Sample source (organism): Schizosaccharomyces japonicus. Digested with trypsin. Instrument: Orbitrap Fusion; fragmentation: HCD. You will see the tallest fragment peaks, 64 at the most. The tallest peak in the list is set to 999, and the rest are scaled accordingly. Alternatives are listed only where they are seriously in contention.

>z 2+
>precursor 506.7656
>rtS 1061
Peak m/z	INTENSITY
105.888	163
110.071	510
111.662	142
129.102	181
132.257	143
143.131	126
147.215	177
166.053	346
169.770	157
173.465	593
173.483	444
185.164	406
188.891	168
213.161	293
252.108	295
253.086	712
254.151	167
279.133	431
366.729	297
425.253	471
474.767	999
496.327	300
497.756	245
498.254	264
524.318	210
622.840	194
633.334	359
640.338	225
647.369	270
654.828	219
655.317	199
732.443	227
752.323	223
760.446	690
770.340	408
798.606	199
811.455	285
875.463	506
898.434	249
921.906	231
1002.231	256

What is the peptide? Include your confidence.
1. HNKPGLLSM(ox) - 99%

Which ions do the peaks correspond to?
Imm-H at 110.071, y1 at 166.053, b2 at 252.108, y2 at 253.086, precursor-CH4SO²⁺ at 474.767, precursor-H2O²⁺ at 497.756, precursor-NH3²⁺ at 498.254, y6 at 633.334, b6 at 647.369, b7 at 760.446, y8 at 875.463

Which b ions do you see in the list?
b2, b6 and b7.

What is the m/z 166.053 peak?
The peak at m/z 166.053 belongs to y1, i.e. the last residue (M), charge 1+.